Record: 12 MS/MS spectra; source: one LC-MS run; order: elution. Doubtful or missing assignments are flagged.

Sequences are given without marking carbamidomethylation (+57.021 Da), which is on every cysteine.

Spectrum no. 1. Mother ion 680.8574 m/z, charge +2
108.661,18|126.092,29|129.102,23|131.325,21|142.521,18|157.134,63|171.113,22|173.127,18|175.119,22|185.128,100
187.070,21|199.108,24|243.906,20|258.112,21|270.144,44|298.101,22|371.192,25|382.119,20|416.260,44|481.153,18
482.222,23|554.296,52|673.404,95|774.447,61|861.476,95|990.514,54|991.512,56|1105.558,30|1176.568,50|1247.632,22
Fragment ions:
126.092,imm K(ac)-NH3
157.134,a(2)
175.119,y(1)
185.128,b(2)
187.070,internal-AD
371.192,b(4)
416.260,y(3)
482.222,b(5)-H2O
673.404,y(6)
774.447,y(7)
861.476,y(8)
990.514,y(9)
991.512,y(9) iso1
1105.558,y(10)
1176.568,y(11)
1247.632,y(12)
Putative peptide: LAADESTGSIAK[Acetyl]R (high, 99%)

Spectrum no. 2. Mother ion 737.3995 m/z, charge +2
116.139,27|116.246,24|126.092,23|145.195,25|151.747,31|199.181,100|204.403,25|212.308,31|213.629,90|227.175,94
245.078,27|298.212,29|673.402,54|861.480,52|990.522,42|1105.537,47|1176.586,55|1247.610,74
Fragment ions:
126.092,imm K(ac)-NH3
199.181,a(2)
227.175,b(2)
245.078,internal-DE
298.212,b(3)
673.402,y(6)
861.480,y(8)
990.522,y(9)
1105.537,y(10)
1176.586,y(11)
1247.610,y(12)
Putative peptide: ILAADESTGSIAK[Acetyl]R (fairly high, 90%)

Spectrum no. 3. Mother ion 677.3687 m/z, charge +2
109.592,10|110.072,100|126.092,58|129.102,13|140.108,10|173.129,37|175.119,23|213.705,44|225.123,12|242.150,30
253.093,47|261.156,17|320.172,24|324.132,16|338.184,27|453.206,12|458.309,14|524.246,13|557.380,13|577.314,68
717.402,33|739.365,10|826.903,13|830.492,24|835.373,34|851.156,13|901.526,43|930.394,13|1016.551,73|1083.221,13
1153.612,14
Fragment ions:
110.072,imm H
173.129,a(2)
175.119,y(1)
253.093,internal-HD
320.172,b(3)-H2O
324.132,internal-HDA
338.184,b(3)
453.206,b(4)
458.309,y(3)
524.246,b(5)
557.380,y(4)
577.314,y(9)(2+)
717.402,y(5)
830.492,y(6)
901.526,y(7)
1016.551,y(8)
1153.612,y(9)
Putative peptide: SLHDALCVVK[Propionyl]R (fairly high, 90%)

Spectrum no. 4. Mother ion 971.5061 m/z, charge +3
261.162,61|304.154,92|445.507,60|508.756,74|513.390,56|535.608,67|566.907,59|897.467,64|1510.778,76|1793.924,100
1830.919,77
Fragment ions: none made
Putative peptide: no reliable match

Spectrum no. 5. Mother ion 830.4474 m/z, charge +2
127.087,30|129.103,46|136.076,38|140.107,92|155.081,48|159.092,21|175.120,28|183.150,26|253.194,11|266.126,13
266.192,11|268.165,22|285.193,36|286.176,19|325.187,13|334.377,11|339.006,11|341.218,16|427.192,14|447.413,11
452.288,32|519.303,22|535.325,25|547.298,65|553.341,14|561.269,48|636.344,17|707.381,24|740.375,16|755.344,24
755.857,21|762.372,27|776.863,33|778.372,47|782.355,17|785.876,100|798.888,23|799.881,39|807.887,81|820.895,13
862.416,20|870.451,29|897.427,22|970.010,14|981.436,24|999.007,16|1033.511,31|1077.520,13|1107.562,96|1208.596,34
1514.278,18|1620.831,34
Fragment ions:
127.087,a(2)
155.081,b(2)
266.126,internal-AGH
268.165,b(3)
452.288,b(4)
535.325,b(5)-H2O
547.298,internal-PIAAGH
553.341,b(5)
561.269,y(5)
755.344,y(7)
897.427,y(9)
1107.562,y(11)
1208.596,y(12)
Putative peptide: GPLK[Propionyl]TPIAAGHPSMNL (low, 40%); or something unlisted (low, 60%)

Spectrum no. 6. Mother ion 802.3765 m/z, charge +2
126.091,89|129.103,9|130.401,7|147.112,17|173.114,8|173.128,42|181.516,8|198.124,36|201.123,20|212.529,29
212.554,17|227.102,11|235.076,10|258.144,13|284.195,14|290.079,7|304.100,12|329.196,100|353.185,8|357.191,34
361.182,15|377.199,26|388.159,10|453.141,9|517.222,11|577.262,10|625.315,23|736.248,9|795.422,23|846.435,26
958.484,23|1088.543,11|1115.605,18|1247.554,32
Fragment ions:
126.091,imm K(ac)-NH3
129.103,y(1)-H2O
147.112,y(1)
258.144,y(2)-H2O
290.079,internal-CE
329.196,a(2)
357.191,b(2)
377.199,y(3)
453.141,internal-CEY
517.222,b(3)
625.315,y(5)
795.422,y(7)
958.484,y(8)
1247.554,y(10)
Putative peptide: K[Acetyl]WCEYGLTFTEK (high, 99%)

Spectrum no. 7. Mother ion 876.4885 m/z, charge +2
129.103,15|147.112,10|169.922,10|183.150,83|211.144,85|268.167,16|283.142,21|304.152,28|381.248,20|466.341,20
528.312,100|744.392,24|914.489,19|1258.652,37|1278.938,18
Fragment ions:
129.103,y(1)-H2O
147.112,y(1)
183.150,a(2)
211.144,b(2)
283.142,internal-PGQ
381.248,b(4)
528.312,y(5)
744.392,y(7)
914.489,y(8)
1258.652,y(11)
Putative peptide: PLIGLGTWK[Acetyl]SEPGQVK (fairly high, 90%)

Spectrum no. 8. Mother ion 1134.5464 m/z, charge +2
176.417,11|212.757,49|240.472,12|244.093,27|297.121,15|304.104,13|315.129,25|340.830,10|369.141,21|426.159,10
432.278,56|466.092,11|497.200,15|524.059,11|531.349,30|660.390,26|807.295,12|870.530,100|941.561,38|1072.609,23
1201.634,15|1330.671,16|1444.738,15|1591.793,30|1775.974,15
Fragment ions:
244.093,internal-NE
315.129,internal-ANE
369.141,b(4)-NH3
432.278,y(3)
497.200,b(6)-NH3
531.349,y(4)
660.390,y(5)
870.530,y(7)
941.561,y(8)
1072.609,y(9)
1201.634,y(10)
1330.671,y(11)
1444.738,y(12)
1591.793,y(13)
Putative peptide: AANEAGYFNEEMAPIEVK[Propionyl]TK (fairly high, 85%); or something unlisted (very low, 15%)

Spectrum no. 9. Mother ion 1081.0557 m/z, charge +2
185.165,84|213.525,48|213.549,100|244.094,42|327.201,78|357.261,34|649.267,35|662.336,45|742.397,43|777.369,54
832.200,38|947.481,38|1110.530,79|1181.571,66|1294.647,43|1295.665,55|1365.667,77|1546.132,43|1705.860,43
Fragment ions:
185.165,a(2)
244.094,internal-NE
327.201,b(3)
662.336,y(5)
777.369,y(6)
947.481,y(8)
1110.530,y(9)
1181.571,y(10)
1294.647,y(11)
1365.667,y(12)
1705.860,y(16)
Putative peptide: VINEPTAAALAYGLDK[Propionyl]SEDK (low, 40%); or something unlisted (low, 60%)

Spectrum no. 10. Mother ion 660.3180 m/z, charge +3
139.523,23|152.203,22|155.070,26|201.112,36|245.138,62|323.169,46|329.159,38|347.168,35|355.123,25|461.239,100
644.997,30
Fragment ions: none made
Putative peptide: none found

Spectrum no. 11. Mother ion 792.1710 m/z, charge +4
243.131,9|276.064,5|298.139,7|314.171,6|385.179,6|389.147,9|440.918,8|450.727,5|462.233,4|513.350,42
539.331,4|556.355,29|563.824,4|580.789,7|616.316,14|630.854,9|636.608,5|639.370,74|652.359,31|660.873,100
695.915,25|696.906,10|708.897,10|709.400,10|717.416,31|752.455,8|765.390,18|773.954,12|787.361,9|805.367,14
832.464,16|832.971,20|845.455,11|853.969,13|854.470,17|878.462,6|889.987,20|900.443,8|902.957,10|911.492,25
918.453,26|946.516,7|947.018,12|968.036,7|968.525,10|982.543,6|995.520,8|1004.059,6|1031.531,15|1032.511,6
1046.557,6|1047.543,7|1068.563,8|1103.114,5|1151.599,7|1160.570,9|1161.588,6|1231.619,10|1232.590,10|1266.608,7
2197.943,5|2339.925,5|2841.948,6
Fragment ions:
276.064,internal-DC
314.171,internal-LEA
389.147,internal-LDC
440.918,y(11)(3+)
450.727,b(10)-H2O(2+)
539.331,y(4)-NH3
556.355,y(4)
563.824,y(9)(2+)
580.789,b(12)(2+)
616.316,b(13)(2+)
652.359,y(11)-NH3(2+)
660.873,y(11)(2+)
708.897,y(12)-NH3(2+)
709.400,y(12)-NH3(2+) iso1
717.416,y(12)(2+)
773.954,y(13)(2+)
787.361,b(9)-H2O
805.367,b(9)
845.455,y(14)-NH3(2+)
853.969,y(14)(2+)
854.470,y(14)(2+) iso1
900.443,b(10)-H2O
902.957,y(15)-NH3(2+)
911.492,y(15)(2+)
918.453,b(10)
968.036,y(16)(2+)
1031.531,b(11)
1160.570,b(12)
1231.619,b(13)
Putative peptide: KDGSASGTTLLEALDCILPPTRPTDK[Carbamyl]PLR (low, 40%); or something unlisted (low, 60%)

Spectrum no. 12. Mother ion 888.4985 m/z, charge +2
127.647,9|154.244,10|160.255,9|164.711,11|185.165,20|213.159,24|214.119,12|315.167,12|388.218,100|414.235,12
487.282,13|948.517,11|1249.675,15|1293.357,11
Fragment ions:
185.165,a(2)
213.159,b(2)
214.119,internal-VN
315.167,internal-NSI
388.218,y(4)
414.235,b(4)
487.282,y(5)
948.517,y(9)
1249.675,y(12)
Putative peptide: LVNSITSLVNTFVPSGK (fairly high, 90%)

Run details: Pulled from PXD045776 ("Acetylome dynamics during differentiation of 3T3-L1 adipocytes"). The sample is from Mus musculus. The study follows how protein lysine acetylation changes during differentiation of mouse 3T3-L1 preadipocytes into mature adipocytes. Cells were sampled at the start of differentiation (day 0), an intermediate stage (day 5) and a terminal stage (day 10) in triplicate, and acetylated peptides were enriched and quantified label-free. Conditions of this sample: strain: 3T3-L1; material: differentiating adipocyte cells; extract: acetyl-lysine peptide immunoaffinity enrichment. The proteins were cleaved with trypsin. Instrument for these spectra: Q Exactive HF.